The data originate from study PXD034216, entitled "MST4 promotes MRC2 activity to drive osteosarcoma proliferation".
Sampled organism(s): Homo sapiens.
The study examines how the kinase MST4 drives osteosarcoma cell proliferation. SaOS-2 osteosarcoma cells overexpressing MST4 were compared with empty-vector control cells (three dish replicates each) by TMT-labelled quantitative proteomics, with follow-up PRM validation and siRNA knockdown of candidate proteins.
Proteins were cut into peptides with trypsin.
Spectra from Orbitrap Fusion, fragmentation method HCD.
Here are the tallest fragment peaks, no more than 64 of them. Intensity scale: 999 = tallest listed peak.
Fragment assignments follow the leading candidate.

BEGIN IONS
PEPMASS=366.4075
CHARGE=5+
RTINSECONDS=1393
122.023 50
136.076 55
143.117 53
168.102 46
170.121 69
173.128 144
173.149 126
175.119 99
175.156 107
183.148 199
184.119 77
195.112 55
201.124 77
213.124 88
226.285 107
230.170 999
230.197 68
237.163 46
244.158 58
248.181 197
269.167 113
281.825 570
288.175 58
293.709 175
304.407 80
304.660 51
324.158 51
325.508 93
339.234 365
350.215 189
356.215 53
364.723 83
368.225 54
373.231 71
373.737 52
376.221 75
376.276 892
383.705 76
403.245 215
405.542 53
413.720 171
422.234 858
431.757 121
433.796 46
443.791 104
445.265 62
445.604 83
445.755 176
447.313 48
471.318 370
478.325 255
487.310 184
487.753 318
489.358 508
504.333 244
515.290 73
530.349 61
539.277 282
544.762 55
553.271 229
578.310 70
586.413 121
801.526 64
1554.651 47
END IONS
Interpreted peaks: y1 (376.276), y2 (489.358), y3 (586.413), y3²⁺ (293.709), b4²⁺ (364.723), b5²⁺ (422.234), b5³⁺ (281.825), b6²⁺ (487.753), b6³⁺ (325.508), b7²⁺ (553.271), b4-NH3²⁺ (356.215), b5-NH3²⁺ (413.720), b7-NH3²⁺ (544.762), tag ion (230.170)
Likeliest peptide: [TMT6plex]-RRGEDMMHPLK[TMT6plex], confident
Elemental formula: C72[13C]8H136N22[15N]2O20S2 | Intensity explained: 48% | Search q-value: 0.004 | Observed mass: 1827.001 Da